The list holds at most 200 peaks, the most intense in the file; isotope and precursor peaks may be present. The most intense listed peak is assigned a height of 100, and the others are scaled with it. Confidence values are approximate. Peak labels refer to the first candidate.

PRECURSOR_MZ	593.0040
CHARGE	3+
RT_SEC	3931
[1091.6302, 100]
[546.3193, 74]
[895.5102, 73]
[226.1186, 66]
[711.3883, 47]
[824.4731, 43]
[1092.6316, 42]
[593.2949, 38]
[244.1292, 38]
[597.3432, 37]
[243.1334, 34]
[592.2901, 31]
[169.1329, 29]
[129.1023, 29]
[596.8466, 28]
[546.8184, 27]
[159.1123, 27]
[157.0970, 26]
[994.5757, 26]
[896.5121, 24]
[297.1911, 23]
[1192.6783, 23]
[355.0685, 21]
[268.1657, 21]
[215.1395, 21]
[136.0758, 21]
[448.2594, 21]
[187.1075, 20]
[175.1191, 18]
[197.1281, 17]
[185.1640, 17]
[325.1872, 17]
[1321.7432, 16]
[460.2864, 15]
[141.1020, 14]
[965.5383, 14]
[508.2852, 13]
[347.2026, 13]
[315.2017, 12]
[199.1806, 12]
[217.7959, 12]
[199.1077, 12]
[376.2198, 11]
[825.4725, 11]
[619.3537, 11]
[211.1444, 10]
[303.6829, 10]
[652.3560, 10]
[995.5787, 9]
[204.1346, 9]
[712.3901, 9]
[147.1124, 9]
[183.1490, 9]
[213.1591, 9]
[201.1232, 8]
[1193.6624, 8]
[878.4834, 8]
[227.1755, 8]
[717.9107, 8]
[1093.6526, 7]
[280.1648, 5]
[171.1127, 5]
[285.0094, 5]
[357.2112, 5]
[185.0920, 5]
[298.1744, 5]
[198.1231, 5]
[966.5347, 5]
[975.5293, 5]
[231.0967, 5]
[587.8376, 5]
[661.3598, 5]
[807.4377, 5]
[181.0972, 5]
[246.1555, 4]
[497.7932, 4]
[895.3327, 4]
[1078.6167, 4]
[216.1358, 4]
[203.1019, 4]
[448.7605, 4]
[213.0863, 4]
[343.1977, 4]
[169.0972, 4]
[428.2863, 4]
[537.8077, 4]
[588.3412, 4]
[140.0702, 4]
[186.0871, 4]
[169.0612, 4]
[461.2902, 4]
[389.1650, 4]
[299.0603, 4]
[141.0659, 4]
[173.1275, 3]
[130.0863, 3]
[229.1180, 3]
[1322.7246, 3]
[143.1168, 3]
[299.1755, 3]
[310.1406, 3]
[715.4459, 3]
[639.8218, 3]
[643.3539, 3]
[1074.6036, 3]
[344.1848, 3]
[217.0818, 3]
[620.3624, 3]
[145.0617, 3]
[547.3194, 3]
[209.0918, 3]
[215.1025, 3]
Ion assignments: 175.1191 [y_1 +R] | 246.1555 [y_2 +A] | 347.2026 [y_3 +T] | 460.2864 [y_4 +L] | 597.3432 [y_5 +H] | 711.3883 [y_6 +N] | 824.4731 [y_7 +L] | 895.5102 [y_8 +A] | 448.2594 [y_8++] | 994.5757 [y_9 +V] | 497.7932 [y_9++] | 1091.6302 [y_10 +P] | 546.3193 [y_10++] | 1192.6783 [y_11 +T] | 596.8466 [y_11++] | 661.3598 [y_12++ +E] | 717.9107 [y_13++ +I] | 157.0970 [b_2 +VG] | 244.1292 [b_3 +S] | 343.1977 [b_4 +V] | 878.4834 [y_8-NH3] | 1074.6036 [y_10-NH3] | 537.8077 [y_10-NH3++] | 587.8376 [y_11-H2O++] | 652.3560 [y_12-H2O++] | 226.1186 [b_3-H2O] | 325.1872 [b_4-H2O] | 129.1023 [a_2] | 216.1358 [a_3] | 315.2017 [a_4] | 143.1168 [int VA-CO] | 145.0617 [int GS] | 159.1123 [int SV-CO] | 169.0972 [int SV-H2O] | 169.1329 [int PV-CO] | 171.1127 [int VA] | 181.0972 [int TP-H2O] | 185.1640 [int VI-CO] | 187.1075 [int SV] | 197.1281 [int PV] | 199.1077 [int TP] | 203.1019 [int ET-CO] | 213.0863 [int ET-H2O] | 213.1591 [int VI] | 215.1395 [int LT] | 231.0967 [int ET] | 243.1334 [int IE] | 268.1657 [int PVA] | 280.1648 [int TPV-H2O] | 298.1744 [int TPV] | 357.2112 [int GSVI] | 448.7605 [y_8++ isotope] | 461.2902 [y_4 isotope] | 546.8184 [y_10++ isotope] | 547.3194 [y_10++ 2nd isotope] | 588.3412 [y_11-H2O++ isotope] | 712.3901 [y_6 isotope] | 825.4725 [y_7 isotope] | 896.5121 [y_8 isotope] | 995.5787 [y_9 isotope] | 1092.6316 [y_10 isotope]
Putative peptide: VGSVIETPVALNHLTAR
Confidence: almost certain
Modifications: none; Calculated monoisotopic mass: 1775.9894 Da; Precursor mass error: +0.4 ppm; Bonds covered: 15 of 16; Measured neutral mass: 1775.990 Da

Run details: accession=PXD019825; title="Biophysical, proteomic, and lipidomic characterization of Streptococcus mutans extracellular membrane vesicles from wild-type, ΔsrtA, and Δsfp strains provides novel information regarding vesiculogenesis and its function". Taxon: Streptococcus mutans serotype C. The sample: material: cytoplasmic membrane; medium: Terleckyj defined medium; genotype: wild type. Proteins were cut into peptides with trypsin. Spectra were acquired on Q Exactive HF.